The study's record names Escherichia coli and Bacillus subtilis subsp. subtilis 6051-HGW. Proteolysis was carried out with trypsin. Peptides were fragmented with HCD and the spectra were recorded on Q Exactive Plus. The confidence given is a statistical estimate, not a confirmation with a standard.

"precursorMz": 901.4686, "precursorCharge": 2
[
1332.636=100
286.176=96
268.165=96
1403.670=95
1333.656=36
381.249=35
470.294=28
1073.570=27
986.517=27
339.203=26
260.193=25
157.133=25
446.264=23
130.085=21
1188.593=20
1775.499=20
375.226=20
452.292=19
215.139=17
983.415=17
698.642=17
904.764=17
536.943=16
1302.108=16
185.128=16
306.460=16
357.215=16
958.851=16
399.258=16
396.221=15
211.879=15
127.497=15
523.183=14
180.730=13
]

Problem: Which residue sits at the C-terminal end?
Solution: Lysine, i.e. K.

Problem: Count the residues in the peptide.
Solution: 20 residues.

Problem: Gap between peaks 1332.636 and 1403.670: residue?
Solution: Observed difference: 71.034. Matching residue: alanine (A). Residue mass: 71.037.

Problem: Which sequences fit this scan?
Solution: ALTIAGSDSGGGAGIQADIK
Match confidence: 0.99

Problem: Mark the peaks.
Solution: y1-NH3 at 130.085, a2 at 157.133, b2 at 185.128, internal-LT at 215.139, y2 at 260.193, b3-H2O at 268.165, b3 at 286.176, y3-H2O at 357.215, y3 at 375.226, b4-H2O at 381.249, b4 at 399.258, y4 at 446.264, b5-H2O at 452.292, b5 at 470.294, y11 at 986.517, y12 at 1073.570, y13 at 1188.593, y15 at 1332.636, y16 at 1403.670